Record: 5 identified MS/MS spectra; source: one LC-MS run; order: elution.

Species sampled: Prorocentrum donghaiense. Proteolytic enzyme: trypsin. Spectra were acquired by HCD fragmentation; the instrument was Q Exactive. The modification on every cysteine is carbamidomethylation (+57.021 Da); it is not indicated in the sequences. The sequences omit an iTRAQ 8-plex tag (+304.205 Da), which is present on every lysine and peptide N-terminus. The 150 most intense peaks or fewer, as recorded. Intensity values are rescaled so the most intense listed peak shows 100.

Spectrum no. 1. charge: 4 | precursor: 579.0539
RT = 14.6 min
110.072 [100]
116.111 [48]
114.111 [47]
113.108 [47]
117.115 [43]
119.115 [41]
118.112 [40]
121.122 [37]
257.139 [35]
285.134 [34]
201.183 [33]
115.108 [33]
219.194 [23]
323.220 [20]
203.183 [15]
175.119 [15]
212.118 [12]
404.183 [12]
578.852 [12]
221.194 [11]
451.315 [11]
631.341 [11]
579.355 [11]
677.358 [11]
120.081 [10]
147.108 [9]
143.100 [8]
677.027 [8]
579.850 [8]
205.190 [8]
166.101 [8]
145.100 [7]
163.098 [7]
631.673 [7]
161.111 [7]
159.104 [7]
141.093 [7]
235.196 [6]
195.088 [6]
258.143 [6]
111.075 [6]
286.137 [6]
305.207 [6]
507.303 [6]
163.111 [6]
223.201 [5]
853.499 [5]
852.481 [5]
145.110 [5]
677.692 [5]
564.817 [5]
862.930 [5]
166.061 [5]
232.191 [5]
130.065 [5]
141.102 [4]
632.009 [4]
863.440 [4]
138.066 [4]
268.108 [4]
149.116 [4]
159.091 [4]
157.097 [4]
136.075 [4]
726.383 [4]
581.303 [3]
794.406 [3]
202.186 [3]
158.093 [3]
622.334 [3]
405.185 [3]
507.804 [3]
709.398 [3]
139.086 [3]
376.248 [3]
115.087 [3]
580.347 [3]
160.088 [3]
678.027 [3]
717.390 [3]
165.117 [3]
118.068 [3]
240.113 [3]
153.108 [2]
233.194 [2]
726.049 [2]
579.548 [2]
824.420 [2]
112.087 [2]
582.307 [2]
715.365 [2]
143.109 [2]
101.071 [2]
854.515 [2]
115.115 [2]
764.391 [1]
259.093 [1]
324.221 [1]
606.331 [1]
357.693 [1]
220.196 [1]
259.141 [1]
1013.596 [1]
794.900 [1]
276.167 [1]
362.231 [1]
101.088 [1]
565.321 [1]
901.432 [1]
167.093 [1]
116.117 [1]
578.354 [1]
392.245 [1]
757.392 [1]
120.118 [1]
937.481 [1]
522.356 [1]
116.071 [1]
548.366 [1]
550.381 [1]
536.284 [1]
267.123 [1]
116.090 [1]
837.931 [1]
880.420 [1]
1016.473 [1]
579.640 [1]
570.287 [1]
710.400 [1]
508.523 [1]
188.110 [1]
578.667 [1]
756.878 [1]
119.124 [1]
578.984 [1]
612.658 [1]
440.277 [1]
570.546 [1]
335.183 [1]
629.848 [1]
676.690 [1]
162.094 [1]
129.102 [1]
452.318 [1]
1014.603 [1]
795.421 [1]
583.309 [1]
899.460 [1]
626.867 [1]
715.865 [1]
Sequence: HFHGTWDDKGTFTR
Estimated probability: 0.99
Modifications: only the fixed ones
Theoretical neutral mass: 2312.1912 Da
Precursor error: -2.0 ppm
Cleavages seen: 10 of 13
Source protein: Uncharacterized protein (PCOR1329_LOCUS14948, A0ABN9QV20)
Neutral mass: 2312.186 Da
Fragment assignments:
175.119  y1
276.167  y2
212.118  y3++
581.303  y5
1013.596  y6
507.303  y6++
564.817  y7++
622.334  y8++
715.365  y9++
794.406  y11++
862.930  y12++
158.093  y1-NH3
259.141  y2-NH3
756.878  y10-H2O++
757.392  y10-NH3++
937.481  b11-NH3++
110.072  imm H
112.087  imm R-NH3
159.091  imm W
113.108  reporter
114.111  reporter
115.108  reporter
115.115  reporter
116.111  reporter
116.117  reporter
117.115  reporter
118.112  reporter
119.115  reporter
120.118  reporter
121.122  reporter
111.075  imm H 13C
507.804  y6++ 13C
565.321  y7++ 13C
582.307  y5 13C
583.309  y5 13C2
715.865  y9++ 13C
1014.603  y6 13C

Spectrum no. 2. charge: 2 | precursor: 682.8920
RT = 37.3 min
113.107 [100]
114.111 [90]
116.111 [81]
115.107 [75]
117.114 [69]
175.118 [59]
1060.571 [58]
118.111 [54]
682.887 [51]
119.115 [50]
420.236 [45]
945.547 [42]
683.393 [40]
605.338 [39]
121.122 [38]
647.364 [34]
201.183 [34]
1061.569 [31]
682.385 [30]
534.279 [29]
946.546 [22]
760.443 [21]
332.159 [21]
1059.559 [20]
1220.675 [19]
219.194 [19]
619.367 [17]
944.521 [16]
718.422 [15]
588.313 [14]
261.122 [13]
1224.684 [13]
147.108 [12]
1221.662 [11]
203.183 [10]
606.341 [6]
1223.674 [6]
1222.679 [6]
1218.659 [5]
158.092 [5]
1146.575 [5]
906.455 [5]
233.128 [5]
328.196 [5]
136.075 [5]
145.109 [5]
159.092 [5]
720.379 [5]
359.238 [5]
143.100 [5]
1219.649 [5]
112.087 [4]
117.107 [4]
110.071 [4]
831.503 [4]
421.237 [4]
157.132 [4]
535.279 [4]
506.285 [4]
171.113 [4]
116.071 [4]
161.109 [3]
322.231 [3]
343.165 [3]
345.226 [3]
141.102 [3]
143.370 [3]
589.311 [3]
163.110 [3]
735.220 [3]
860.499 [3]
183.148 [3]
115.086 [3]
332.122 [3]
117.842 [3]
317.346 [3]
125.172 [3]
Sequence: DNIIPYAVR
Estimated probability: 0.90
Modifications: only the fixed ones
Theoretical neutral mass: 1363.7767 Da
Precursor error: -5.3 ppm
Cleavages seen: 6 of 8
Neutral mass: 1363.769 Da
Fragment assignments:
175.118  y1
345.226  y3
605.338  y5
718.422  y6
831.503  y7
945.547  y8
420.236  b1
534.279  b2
647.364  b3
760.443  b4
158.092  y1-NH3
328.196  y3-NH3
588.313  y5-NH3
506.285  a2
619.367  a3
682.887  parent++
171.113  internal AV
233.128  internal PY-CO
261.122  internal PY
332.159  internal PYA
112.087  imm R-NH3
136.075  imm Y
113.107  reporter
114.111  reporter
115.107  reporter
116.111  reporter
117.107  reporter
117.114  reporter
118.111  reporter
119.115  reporter
121.122  reporter
421.237  b1 13C
535.279  b2 13C
589.311  y5-NH3 13C
606.341  y5 13C
683.393  parent++ 13C
946.546  y8 13C

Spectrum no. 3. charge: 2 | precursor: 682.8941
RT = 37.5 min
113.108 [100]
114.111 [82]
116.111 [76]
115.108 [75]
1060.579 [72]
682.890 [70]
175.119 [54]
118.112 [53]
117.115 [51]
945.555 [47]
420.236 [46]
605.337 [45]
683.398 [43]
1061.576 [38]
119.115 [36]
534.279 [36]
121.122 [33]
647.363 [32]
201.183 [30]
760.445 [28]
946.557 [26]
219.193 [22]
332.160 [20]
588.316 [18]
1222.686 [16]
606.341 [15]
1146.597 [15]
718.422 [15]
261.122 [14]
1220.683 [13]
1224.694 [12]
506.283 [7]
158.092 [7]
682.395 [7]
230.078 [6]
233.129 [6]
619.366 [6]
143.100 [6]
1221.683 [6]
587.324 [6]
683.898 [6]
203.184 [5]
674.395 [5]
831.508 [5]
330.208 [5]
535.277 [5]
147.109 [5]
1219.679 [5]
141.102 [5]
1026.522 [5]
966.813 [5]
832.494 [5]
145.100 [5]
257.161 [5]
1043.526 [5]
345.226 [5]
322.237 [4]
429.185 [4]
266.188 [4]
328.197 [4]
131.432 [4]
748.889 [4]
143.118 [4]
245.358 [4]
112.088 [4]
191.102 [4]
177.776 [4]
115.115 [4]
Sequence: DNIIPYAVR
Estimated probability: 0.95
Modifications: only the fixed ones
Theoretical neutral mass: 1363.7767 Da
Precursor error: -2.2 ppm
Cleavages seen: 6 of 8
Neutral mass: 1363.774 Da
Fragment assignments:
175.119  y1
345.226  y3
605.337  y5
718.422  y6
831.508  y7
945.555  y8
420.236  b1
534.279  b2
647.363  b3
760.445  b4
158.092  y1-NH3
257.161  y2-NH3
328.197  y3-NH3
588.316  y5-NH3
506.283  a2
619.366  a3
682.890  parent++
233.129  internal PY-CO
261.122  internal PY
332.160  internal PYA
112.088  imm R-NH3
113.108  reporter
114.111  reporter
115.108  reporter
115.115  reporter
116.111  reporter
117.115  reporter
118.112  reporter
119.115  reporter
121.122  reporter
606.341  y5 13C
946.557  y8 13C

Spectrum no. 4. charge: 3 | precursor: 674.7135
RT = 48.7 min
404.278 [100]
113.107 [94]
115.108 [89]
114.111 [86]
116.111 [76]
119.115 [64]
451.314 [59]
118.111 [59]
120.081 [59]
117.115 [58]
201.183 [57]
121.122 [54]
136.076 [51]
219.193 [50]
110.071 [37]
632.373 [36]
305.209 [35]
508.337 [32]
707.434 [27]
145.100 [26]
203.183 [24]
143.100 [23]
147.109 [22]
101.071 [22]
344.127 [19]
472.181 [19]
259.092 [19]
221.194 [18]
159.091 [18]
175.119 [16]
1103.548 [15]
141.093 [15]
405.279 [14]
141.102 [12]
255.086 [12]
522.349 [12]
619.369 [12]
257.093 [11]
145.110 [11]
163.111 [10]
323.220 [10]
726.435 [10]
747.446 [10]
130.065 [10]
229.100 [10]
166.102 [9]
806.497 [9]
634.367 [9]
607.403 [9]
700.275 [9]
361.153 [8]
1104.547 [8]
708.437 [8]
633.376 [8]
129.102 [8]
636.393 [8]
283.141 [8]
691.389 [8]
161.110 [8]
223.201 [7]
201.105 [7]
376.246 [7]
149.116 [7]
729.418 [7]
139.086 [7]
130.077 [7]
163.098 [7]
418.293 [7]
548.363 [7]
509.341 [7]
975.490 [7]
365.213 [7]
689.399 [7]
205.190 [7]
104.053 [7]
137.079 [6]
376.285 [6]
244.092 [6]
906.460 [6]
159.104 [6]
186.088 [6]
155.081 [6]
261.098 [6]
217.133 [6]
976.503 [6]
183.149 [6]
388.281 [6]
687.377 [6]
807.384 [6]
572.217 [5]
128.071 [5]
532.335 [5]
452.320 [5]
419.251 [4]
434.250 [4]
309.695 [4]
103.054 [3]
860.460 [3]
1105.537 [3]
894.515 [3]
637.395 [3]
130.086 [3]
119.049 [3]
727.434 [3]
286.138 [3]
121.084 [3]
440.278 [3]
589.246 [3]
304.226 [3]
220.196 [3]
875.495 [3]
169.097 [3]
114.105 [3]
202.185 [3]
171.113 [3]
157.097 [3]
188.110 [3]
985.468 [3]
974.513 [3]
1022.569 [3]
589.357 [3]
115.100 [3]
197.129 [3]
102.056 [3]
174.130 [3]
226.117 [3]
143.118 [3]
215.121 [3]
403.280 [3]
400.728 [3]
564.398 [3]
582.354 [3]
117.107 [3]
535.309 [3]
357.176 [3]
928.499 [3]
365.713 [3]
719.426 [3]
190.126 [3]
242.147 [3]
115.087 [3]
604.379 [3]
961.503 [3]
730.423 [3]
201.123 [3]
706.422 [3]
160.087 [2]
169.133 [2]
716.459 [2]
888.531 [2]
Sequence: VPMPMDQLVAQGK
Estimated probability: 0.99
Modifications: only the fixed ones
Theoretical neutral mass: 2021.1263 Da
Precursor error: -3.8 ppm
Cleavages seen: 11 of 12
Neutral mass: 2021.119 Da
Fragment assignments:
451.314  y1
508.337  y2
636.393  y3
707.434  y4
806.497  y5
404.278  b1
632.373  b3
729.418  b4
860.460  b5
975.490  b6
1103.548  b7
619.369  y3-NH3
687.377  y10-NH3++
376.285  a1
604.379  a3
344.127  internal PMD
357.176  internal DQL
472.181  internal PMDQ
572.217  internal PMPMD
700.275  internal PMPMDQ
101.071  imm Q
104.053  imm M
305.209  whole tag
113.107  reporter
114.105  reporter
114.111  reporter
115.108  reporter
116.111  reporter
117.107  reporter
117.115  reporter
118.111  reporter
119.115  reporter
121.122  reporter
405.279  b1 13C
452.320  y1 13C
509.341  y2 13C
633.376  b3 13C
637.395  y3 13C
708.437  y4 13C
730.423  b4 13C
1104.547  b7 13C

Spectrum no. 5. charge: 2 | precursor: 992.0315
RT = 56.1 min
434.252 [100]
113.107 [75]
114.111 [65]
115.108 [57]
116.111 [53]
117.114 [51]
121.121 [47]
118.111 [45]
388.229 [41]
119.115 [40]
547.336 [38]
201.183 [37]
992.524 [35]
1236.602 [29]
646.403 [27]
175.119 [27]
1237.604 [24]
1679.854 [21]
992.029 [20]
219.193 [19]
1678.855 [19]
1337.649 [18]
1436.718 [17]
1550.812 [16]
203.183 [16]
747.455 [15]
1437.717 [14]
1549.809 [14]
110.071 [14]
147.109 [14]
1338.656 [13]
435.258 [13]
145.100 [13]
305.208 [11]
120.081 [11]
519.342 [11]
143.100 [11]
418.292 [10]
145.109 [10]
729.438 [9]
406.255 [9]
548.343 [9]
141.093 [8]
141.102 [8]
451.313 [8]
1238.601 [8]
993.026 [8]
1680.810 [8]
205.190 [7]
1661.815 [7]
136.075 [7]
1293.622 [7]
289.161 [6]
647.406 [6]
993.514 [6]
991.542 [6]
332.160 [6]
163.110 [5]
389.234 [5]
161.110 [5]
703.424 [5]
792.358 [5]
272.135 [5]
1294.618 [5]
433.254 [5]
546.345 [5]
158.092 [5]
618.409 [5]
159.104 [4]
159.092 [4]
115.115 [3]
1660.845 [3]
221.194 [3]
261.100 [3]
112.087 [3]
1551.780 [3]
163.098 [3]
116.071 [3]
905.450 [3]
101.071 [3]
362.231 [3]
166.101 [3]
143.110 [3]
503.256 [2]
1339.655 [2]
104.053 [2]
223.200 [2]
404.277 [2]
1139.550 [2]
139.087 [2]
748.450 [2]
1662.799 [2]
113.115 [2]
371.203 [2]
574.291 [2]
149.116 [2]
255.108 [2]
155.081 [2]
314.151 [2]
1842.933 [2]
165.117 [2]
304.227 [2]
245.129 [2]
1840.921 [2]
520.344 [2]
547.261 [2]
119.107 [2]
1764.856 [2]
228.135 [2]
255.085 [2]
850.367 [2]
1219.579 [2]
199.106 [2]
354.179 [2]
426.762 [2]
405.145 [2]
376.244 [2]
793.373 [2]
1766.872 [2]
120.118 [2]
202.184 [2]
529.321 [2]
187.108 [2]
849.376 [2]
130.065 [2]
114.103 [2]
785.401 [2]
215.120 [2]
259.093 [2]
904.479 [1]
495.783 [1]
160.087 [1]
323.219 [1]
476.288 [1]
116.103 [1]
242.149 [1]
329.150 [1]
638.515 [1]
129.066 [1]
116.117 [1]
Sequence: EIVTPFSISMADVNR
Estimated probability: 0.99
Modifications: only the fixed ones
Theoretical neutral mass: 1982.0450 Da
Precursor error: +1.8 ppm
Cleavages seen: 12 of 14
Source protein: PH domain-containing protein (PCOR1329_LOCUS55202, A0ABN9V6T8)
Neutral mass: 1982.048 Da
Fragment assignments:
175.119  y1
289.161  y2
388.229  y3
503.256  y4
574.291  y5
792.358  y7
905.450  y8
1139.550  y10
1236.602  y11
1337.649  y12
1436.718  y13
1549.809  y14
434.252  b1
547.336  b2
646.403  b3
747.455  b4
158.092  y1-NH3
272.135  y2-NH3
371.203  y3-NH3
1219.579  y11-NH3
729.438  b4-H2O
519.342  a2
618.409  a3
992.029  parent++
199.106  internal TP
245.129  internal PF
314.151  internal PFS-H2O
332.160  internal PFS
405.145  internal SMAD
104.053  imm M
112.087  imm R-NH3
113.107  reporter
113.115  reporter
114.103  reporter
114.111  reporter
115.108  reporter
115.115  reporter
116.103  reporter
116.111  reporter
116.117  reporter
117.114  reporter
118.111  reporter
119.107  reporter
119.115  reporter
120.118  reporter
121.121  reporter
389.234  y3 13C
435.258  b1 13C
520.344  a2 13C
548.343  b2 13C
647.406  b3 13C
992.524  parent++ 13C
993.026  parent++ 13C2
1237.604  y11 13C
1238.601  y11 13C2
1338.656  y12 13C
1339.655  y12 13C2
1437.717  y13 13C
1550.812  y14 13C